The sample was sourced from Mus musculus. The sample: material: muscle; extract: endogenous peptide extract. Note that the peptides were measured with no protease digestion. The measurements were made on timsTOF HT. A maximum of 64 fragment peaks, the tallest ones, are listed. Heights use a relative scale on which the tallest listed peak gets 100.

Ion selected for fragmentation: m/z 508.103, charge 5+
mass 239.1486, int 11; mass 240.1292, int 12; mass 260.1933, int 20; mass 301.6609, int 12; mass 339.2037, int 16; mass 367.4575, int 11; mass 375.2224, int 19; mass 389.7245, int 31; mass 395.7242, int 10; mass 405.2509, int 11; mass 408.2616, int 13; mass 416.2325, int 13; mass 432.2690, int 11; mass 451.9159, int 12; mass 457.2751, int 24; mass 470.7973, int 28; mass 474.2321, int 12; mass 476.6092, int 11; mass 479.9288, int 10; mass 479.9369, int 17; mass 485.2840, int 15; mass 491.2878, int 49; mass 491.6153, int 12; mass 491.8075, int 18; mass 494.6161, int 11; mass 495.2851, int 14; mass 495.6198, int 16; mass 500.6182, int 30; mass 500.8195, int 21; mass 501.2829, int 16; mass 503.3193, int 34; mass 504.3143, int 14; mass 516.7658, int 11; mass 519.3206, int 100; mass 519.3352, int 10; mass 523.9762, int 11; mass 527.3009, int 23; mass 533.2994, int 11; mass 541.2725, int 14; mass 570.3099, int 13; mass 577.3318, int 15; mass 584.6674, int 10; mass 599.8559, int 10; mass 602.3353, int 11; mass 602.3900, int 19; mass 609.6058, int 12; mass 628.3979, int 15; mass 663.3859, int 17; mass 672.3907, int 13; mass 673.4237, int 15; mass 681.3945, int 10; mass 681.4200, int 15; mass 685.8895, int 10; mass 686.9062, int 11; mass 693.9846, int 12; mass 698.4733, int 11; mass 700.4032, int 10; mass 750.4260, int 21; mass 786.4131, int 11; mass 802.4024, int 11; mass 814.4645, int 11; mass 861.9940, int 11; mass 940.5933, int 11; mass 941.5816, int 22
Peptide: TDKEKAEKLKQSLPPGLAVKDLK
Confidence: 90%
Alternative assignments: nothing close
Modifications: none
Formula: C113H198N30O35
Monoisotopic mass: 2535.4636 Da
Cleavages seen: 9 of 22
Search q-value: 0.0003
Protein: Large ribosomal subunit protein eL38 (Rpl38, Q9JJI8)
Protein positions: 48-70
Taxon: Mus musculus
Residues the ladder does not order: T1-K5, A6-E7, K8-L13, P15-L17, L22-K23
Matched peaks:
mass 239.1486, int 11, label n/a; mass 240.1292, int 12, label n/a; mass 260.1933, int 20, label y2; mass 301.6609, int 12, label b5(2+); mass 339.2037, int 16, label internal PGLA; mass 367.4575, int 11, label n/a; mass 375.2224, int 19, label y3; mass 389.7245, int 31, label n/a; mass 395.7242, int 10, label n/a; mass 405.2509, int 11, label n/a; mass 408.2616, int 13, label n/a; mass 416.2325, int 13, label n/a; mass 432.2690, int 11, label n/a; mass 451.9159, int 12, label n/a; mass 457.2751, int 24, label internal KEKA; mass 470.7973, int 28, label y9(2+); mass 474.2321, int 12, label n/a; mass 476.6092, int 11, label n/a; mass 479.9288, int 10, label n/a; mass 479.9369, int 17, label n/a; mass 485.2840, int 15, label n/a; mass 491.2878, int 49, label n/a; mass 491.6153, int 12, label n/a; mass 491.8075, int 18, label n/a; mass 494.6161, int 11, label n/a; mass 495.2851, int 14, label n/a; mass 495.6198, int 16, label n/a; mass 500.6182, int 30, label b13(3+); mass 500.8195, int 21, label n/a; mass 501.2829, int 16, label n/a; mass 503.3193, int 34, label y4; mass 504.3143, int 14, label n/a; mass 516.7658, int 11, label n/a; mass 519.3206, int 100, label y10(2+); mass 519.3352, int 10, label n/a; mass 523.9762, int 11, label n/a; mass 527.3009, int 23, label n/a; mass 533.2994, int 11, label n/a; mass 541.2725, int 14, label n/a; mass 570.3099, int 13, label n/a; mass 577.3318, int 15, label b10-18(2+); mass 584.6674, int 10, label n/a; mass 599.8559, int 10, label n/a; mass 602.3353, int 11, label n/a; mass 602.3900, int 19, label y5; mass 609.6058, int 12, label n/a; mass 628.3979, int 15, label n/a; mass 663.3859, int 17, label n/a; mass 672.3907, int 13, label n/a; mass 673.4237, int 15, label y6; mass 681.3945, int 10, label n/a; mass 681.4200, int 15, label n/a; mass 685.8895, int 10, label n/a; mass 686.9062, int 11, label n/a; mass 693.9846, int 12, label n/a; mass 698.4733, int 11, label n/a; mass 700.4032, int 10, label n/a; mass 750.4260, int 21, label b13(2+); mass 786.4131, int 11, label n/a; mass 802.4024, int 11, label b7; mass 814.4645, int 11, label n/a; mass 861.9940, int 11, label n/a; mass 940.5933, int 11, label y9; mass 941.5816, int 22, label n/a